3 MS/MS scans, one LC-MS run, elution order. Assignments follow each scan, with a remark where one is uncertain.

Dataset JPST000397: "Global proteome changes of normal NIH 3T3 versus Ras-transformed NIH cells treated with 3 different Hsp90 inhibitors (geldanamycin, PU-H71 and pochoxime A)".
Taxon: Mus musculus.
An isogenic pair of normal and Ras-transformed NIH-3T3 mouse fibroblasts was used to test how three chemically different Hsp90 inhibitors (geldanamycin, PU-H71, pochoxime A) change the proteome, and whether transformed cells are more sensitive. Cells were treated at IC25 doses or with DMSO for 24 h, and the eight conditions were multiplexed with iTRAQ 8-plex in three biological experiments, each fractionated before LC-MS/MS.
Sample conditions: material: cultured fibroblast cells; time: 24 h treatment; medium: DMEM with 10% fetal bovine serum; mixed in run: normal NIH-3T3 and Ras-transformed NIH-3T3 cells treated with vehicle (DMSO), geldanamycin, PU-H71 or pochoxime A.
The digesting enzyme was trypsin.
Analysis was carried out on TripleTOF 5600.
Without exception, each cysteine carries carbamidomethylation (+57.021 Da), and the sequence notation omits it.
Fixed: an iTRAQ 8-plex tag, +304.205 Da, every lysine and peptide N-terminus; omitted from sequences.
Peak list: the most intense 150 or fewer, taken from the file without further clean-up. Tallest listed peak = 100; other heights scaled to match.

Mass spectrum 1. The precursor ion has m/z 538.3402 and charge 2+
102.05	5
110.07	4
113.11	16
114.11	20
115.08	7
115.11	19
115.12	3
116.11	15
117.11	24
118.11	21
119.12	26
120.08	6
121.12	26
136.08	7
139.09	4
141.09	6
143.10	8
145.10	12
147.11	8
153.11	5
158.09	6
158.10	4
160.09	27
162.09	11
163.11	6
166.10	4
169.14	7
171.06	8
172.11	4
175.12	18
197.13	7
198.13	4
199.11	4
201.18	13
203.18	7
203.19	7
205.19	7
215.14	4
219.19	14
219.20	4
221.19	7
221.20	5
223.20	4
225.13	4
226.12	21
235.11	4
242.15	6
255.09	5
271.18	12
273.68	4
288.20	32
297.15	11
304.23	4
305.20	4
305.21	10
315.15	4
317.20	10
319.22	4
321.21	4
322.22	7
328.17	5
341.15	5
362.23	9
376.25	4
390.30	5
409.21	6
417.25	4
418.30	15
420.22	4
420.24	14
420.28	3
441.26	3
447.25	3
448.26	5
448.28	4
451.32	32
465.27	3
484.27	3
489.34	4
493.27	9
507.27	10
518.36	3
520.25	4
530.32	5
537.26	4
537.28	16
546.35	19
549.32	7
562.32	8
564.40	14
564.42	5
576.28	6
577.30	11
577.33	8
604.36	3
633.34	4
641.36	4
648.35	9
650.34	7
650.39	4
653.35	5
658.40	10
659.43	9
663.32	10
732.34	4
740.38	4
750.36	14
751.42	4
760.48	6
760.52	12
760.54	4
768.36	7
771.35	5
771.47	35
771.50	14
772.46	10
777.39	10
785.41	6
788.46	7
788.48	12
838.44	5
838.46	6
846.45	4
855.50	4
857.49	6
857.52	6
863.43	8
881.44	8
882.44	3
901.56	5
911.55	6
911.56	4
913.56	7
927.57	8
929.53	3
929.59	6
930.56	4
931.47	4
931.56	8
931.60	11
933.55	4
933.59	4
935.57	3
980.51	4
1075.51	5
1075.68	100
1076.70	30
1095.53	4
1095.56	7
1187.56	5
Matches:
* ALGLELR - 45%
Fragment assignments: parent (1075.68), y2 (288.20), reporter ion (121.12), reporter ion (119.12), reporter ion (117.11), reporter ion (118.11), reporter ion (114.11), reporter ion (115.11), b3 (546.35), y1 (175.12), reporter ion (113.11), reporter ion (116.11), y2-NH3 (271.18), b5 (788.48), intact tag (305.21), b4 (659.43), y1-NH3 (158.09), b6 (901.56), y4 (530.32), immonium E (102.05), b1 (376.25), y3 (417.25), b2 (489.34), a3 (518.36), reporter ion (115.12)

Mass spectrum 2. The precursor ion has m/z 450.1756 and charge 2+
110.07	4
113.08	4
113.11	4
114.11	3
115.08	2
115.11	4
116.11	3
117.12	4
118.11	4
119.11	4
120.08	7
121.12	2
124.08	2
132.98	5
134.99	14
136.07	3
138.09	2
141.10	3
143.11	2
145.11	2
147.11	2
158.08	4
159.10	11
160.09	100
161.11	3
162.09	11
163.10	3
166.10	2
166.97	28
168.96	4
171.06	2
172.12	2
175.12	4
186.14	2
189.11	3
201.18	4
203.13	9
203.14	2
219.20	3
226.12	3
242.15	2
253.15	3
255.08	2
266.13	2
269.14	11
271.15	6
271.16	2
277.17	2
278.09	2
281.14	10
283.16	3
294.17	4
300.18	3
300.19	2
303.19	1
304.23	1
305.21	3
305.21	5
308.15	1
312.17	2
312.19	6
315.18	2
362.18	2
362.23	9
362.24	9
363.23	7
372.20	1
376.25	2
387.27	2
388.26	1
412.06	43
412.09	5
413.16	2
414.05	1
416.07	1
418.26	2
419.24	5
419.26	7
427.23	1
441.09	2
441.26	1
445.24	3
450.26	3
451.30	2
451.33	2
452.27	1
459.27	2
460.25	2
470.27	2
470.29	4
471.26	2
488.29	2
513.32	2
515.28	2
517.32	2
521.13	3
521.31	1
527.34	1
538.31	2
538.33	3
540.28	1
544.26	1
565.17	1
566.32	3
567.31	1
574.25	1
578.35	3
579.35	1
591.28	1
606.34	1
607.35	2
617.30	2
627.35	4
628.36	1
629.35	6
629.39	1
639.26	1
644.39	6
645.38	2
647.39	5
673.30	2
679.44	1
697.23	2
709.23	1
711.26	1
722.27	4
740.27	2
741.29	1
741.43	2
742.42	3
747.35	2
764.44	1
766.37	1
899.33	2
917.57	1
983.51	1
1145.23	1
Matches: no peptide assigned

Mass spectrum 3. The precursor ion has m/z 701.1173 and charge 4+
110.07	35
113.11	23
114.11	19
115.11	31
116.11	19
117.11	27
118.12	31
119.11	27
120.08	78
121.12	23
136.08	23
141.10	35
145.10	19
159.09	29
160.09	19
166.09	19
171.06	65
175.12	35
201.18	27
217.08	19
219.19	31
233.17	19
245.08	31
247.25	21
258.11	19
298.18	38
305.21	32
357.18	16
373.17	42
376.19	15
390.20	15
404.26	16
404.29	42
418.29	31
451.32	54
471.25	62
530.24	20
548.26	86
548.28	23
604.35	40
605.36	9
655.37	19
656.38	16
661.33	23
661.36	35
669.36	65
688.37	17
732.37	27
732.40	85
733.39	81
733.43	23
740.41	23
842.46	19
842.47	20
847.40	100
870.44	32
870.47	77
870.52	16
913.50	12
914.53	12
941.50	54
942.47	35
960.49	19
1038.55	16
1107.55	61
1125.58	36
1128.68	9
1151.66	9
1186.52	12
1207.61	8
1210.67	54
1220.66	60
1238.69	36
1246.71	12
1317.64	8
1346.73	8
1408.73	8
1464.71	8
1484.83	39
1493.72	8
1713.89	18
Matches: unknown